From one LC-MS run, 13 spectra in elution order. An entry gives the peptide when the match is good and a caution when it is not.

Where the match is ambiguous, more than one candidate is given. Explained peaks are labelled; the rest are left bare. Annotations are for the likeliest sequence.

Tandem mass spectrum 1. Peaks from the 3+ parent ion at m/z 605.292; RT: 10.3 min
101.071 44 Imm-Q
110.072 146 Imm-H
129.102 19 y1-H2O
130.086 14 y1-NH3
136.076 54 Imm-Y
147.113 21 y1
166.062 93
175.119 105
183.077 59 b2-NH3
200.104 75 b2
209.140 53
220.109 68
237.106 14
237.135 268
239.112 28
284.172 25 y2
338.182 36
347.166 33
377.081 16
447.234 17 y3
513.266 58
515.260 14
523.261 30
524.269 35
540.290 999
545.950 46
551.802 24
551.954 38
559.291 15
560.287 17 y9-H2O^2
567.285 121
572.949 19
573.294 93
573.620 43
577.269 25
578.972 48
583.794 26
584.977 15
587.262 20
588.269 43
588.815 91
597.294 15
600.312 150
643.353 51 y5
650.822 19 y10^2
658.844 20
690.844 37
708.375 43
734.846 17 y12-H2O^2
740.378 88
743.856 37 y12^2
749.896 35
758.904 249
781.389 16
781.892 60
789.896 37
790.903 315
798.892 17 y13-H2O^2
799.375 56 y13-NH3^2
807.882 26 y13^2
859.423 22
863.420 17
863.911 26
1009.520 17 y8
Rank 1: AQQGEYQTHQPVYHK (confidence 95%)
Modified residues: none | Monoisotopic mass: 1812.8543 Da | Taxon: Homo sapiens | Neutral mass: 1812.854 Da | Stretches of unproven order: A1-Q2, G4-E5, Y6-Q7, T8-Q10, P11-V12

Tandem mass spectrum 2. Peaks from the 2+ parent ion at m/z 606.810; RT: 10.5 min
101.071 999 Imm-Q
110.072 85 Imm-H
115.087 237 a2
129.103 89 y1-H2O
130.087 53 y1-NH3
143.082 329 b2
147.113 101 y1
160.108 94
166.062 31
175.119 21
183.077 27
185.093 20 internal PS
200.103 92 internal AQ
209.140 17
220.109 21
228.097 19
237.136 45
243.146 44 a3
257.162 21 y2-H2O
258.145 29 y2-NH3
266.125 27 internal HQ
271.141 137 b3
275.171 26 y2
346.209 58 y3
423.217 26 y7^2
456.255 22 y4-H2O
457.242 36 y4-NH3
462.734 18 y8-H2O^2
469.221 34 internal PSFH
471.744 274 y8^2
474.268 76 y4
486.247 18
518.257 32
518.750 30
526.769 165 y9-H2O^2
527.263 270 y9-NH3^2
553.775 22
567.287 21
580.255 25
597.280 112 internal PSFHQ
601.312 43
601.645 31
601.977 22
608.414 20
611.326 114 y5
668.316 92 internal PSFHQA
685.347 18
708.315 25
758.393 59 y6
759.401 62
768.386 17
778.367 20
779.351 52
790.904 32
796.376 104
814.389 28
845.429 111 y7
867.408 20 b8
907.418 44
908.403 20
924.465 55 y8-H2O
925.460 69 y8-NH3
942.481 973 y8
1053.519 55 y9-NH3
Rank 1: AAQPSFHQAQK (confidence 99%)
Modified residues: none | Monoisotopic mass: 1211.6047 Da | Taxon: Homo sapiens | Neutral mass: 1211.605 Da | Stretches of unproven order: none

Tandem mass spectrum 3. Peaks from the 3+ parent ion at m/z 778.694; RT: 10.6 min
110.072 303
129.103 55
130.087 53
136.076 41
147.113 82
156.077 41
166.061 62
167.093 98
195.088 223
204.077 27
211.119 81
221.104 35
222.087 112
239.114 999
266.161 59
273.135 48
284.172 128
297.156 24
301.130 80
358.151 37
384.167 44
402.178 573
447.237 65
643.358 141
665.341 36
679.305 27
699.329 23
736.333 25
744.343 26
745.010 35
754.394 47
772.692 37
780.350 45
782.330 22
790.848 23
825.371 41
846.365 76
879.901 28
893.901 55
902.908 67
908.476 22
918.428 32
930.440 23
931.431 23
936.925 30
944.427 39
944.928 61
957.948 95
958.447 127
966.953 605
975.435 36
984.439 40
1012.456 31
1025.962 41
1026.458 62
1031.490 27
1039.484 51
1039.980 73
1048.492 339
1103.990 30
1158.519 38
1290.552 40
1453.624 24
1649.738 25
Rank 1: no reliable match
Neutral mass: 2333.060 Da

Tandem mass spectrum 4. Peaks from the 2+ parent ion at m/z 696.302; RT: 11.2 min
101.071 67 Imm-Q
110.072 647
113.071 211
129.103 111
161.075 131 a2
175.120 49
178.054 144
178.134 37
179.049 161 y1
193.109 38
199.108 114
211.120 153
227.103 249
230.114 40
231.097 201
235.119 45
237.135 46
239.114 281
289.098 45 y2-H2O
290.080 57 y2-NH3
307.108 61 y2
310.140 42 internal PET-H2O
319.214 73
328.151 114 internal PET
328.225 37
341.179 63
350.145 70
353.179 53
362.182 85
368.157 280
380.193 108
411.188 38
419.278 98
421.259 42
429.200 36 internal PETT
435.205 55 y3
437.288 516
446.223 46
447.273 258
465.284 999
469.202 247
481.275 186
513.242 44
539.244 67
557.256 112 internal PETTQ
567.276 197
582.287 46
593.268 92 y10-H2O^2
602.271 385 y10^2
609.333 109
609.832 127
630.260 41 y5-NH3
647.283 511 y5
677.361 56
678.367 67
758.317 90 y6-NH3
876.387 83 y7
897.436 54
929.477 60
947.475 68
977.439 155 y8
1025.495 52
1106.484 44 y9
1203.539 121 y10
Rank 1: GMPETTQPDKQC[Carbamidomethyl] (confidence 99%)
Modified residues: carbamidomethylation on C12 | Monoisotopic mass: 1390.5857 Da | Taxon: Homo sapiens | Neutral mass: 1390.589 Da | Stretches of unproven order: G1-M2, T6-Q7, P8-D9

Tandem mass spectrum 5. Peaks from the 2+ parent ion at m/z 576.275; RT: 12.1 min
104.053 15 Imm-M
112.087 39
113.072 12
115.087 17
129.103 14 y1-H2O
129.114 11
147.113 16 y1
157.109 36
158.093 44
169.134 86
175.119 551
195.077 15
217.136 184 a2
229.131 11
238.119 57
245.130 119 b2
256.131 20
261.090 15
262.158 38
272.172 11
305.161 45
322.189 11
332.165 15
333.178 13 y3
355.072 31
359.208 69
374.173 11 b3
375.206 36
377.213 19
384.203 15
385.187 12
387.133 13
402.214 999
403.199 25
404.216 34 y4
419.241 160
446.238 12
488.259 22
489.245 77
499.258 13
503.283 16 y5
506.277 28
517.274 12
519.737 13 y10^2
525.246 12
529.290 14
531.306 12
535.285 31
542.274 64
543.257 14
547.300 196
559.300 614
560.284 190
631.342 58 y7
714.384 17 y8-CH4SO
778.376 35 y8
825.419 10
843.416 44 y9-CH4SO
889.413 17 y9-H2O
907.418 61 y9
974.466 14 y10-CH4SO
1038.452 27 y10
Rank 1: IMEM[Oxidation]GAVAADK (confidence 90%)
Modified residues: oxidation on M4 | Monoisotopic mass: 1150.5362 Da | Taxon: Homo sapiens | Neutral mass: 1150.535 Da | Stretches of unproven order: G5-A6, A9-D10

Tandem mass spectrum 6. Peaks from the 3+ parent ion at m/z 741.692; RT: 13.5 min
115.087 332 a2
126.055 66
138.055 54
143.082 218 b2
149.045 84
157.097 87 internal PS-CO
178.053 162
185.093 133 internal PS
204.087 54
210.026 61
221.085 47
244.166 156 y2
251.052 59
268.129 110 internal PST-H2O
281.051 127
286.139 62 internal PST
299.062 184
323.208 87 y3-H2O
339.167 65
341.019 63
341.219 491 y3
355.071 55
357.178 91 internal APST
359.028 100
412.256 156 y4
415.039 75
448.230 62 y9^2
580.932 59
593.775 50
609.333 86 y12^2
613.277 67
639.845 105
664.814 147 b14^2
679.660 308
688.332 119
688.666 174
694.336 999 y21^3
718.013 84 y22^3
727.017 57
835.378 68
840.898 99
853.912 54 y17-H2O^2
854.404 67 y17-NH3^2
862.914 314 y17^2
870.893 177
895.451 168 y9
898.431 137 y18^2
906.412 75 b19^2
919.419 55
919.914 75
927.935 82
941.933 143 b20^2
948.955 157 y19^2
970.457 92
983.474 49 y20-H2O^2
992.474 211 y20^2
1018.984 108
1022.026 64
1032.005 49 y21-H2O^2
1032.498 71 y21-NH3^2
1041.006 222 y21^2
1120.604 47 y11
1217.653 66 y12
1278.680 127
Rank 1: AAPSTAPAEATPPKPGEAEAPPK with a calcium ion in place of two protons (+37.947 Da) (unlocalised) (confidence 90%)
Taxon: Homo sapiens | Neutral mass: 2222.054 Da

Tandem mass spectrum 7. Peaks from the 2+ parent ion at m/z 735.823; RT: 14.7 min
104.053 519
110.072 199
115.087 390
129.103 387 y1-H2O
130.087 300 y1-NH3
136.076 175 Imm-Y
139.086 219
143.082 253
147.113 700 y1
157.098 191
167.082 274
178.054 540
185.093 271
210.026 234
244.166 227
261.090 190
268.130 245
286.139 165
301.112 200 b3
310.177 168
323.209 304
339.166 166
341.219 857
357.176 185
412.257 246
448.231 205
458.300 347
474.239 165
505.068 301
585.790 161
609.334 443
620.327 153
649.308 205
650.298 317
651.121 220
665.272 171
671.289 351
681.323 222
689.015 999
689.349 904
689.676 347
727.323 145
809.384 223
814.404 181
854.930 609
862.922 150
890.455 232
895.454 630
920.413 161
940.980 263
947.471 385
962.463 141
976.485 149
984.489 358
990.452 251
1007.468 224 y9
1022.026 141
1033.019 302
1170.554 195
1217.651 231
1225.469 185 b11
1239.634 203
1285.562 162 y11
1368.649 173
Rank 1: ANDYTTEYSASVK plus a sodium ion in place of a proton (+21.982 Da), site not determined (confidence 40%) / none of these (confidence 60%)
Neutral mass: 1469.631 Da

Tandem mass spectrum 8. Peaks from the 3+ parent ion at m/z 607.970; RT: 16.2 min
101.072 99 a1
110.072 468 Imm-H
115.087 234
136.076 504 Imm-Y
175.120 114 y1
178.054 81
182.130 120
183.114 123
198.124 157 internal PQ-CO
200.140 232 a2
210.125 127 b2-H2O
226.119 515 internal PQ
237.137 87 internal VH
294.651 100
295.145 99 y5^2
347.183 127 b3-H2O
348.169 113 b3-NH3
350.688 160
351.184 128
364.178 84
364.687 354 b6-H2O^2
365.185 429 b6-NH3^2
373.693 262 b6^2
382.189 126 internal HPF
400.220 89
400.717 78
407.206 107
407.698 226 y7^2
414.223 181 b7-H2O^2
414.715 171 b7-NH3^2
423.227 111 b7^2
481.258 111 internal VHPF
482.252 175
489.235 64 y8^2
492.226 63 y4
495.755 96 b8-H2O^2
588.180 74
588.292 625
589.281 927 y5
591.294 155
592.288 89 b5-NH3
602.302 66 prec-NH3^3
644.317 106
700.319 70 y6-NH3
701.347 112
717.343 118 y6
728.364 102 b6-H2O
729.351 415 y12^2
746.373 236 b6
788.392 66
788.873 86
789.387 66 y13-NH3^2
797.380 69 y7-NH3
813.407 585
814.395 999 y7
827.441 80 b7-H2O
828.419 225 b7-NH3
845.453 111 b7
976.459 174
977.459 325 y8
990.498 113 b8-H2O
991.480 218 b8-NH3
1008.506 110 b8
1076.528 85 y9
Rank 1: QVHPFHVYPQPGMQ[Deamidated]R (confidence 90%)
Modified residues: deamidation on Q14 | Monoisotopic mass: 1820.8781 Da | Taxon: Homo sapiens | Neutral mass: 1820.888 Da | Stretches of unproven order: Q1-H3, P4-H6, G12-Q14

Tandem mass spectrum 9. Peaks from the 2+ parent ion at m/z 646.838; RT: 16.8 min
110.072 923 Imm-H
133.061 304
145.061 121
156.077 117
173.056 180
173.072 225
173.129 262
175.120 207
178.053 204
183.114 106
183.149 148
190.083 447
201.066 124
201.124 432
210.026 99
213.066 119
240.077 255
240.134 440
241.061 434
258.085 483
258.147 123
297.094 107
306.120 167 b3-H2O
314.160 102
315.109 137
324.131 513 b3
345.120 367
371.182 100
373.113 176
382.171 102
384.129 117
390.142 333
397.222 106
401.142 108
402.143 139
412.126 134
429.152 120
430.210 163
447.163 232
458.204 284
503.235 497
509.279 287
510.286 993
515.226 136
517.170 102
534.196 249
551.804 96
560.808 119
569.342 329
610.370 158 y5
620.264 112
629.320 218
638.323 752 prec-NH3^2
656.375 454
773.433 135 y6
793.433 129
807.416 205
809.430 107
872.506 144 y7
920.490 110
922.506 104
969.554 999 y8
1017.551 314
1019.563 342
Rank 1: EGHPVYPQLRP (confidence 65%) / none of these (confidence 35%)
Neutral mass: 1291.661 Da

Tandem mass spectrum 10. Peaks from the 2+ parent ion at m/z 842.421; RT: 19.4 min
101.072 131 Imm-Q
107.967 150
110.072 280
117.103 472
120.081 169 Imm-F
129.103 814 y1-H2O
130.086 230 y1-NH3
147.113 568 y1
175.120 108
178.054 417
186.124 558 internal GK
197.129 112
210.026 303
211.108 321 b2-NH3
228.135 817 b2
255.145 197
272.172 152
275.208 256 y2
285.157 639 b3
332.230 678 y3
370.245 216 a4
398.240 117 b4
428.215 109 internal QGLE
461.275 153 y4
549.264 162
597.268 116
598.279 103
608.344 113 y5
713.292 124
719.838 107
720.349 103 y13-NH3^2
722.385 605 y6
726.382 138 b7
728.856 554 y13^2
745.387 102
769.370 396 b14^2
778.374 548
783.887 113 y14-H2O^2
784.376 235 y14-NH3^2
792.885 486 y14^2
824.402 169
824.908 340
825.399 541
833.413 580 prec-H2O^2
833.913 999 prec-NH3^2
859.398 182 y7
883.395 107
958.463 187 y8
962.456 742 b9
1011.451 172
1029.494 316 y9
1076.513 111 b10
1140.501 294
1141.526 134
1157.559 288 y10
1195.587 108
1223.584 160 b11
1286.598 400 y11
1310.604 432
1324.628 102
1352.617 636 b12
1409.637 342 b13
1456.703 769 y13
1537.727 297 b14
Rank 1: VQGLEQAVDNFEGKK plus a sodium ion in place of a proton (+21.982 Da), site not determined (confidence 90%)
Taxon: Homo sapiens | Neutral mass: 1682.827 Da

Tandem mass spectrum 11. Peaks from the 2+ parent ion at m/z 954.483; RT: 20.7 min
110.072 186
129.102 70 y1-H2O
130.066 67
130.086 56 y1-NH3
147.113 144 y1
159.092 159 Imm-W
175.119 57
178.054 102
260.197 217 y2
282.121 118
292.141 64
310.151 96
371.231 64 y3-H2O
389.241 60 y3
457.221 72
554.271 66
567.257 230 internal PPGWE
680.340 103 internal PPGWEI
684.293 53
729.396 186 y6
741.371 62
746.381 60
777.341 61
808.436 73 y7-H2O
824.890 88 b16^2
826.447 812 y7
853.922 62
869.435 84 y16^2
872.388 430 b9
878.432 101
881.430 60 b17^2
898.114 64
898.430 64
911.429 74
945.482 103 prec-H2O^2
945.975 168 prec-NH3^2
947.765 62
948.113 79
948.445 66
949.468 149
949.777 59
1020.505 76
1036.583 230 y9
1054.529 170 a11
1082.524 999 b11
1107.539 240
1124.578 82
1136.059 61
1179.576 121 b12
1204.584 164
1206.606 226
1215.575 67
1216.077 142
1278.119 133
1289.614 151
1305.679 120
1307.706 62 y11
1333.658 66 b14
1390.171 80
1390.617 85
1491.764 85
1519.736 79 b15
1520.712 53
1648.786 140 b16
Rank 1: VASGNGDRDPLPPGWEIK (confidence 99%)
Modified residues: none | Monoisotopic mass: 1906.9537 Da | Taxon: Homo sapiens | Neutral mass: 1906.951 Da | Stretches of unproven order: V1-A2, S3-D7, R8-D9, P10-L11, P13-G14

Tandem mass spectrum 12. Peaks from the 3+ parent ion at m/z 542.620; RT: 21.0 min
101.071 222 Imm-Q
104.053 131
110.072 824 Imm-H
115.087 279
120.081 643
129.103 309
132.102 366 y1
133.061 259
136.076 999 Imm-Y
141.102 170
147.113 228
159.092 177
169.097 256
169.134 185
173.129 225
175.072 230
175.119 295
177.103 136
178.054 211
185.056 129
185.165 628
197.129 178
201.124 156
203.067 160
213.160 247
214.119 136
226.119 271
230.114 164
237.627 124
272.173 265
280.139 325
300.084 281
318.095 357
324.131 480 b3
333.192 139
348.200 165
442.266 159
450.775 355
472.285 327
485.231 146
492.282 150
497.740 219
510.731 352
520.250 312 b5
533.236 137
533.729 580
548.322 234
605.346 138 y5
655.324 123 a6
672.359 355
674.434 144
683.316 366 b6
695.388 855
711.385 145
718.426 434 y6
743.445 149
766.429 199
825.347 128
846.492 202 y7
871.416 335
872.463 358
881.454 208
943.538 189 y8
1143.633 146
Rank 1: EGHPVYPQLRPGYI (confidence 99%)
Modified residues: none | Monoisotopic mass: 1624.8362 Da | Taxon: Homo sapiens | Neutral mass: 1624.838 Da | Stretches of unproven order: E1-H3, P4-V5, R10-Y13

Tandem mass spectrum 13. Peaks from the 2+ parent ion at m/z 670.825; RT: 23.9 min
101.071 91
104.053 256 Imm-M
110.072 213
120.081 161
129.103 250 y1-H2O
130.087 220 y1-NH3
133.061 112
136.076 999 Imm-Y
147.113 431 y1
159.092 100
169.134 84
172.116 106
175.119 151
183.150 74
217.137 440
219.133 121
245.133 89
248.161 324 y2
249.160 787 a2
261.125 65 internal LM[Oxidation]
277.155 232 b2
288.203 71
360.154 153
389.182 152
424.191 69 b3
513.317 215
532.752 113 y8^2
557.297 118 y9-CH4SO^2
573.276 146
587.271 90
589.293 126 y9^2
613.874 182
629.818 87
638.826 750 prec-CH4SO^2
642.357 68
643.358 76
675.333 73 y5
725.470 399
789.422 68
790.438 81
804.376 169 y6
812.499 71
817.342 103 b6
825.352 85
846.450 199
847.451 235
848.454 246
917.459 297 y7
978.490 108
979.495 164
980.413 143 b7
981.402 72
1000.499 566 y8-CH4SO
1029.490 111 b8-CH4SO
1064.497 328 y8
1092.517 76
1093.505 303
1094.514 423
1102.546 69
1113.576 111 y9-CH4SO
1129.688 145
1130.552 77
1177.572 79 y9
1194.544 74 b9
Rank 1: YLM[Oxidation]IEEYLTK and a sodium ion in place of a proton (+21.982 Da), position not fixed by the fragments (confidence 90%)
Taxon: Homo sapiens | Neutral mass: 1339.635 Da

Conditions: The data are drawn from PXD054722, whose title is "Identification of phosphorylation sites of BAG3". The sample was prepared from Homo sapiens. The sample: strain: HEK293; material: cells; genotype: BAG3-FLAG + empty Myc vector; extract: anti-FLAG immunoprecipitate, BAG3 gel band, trypsin digest. Proteolytic enzyme: trypsin. Fragmentation by HCD; spectra measured on Q Exactive.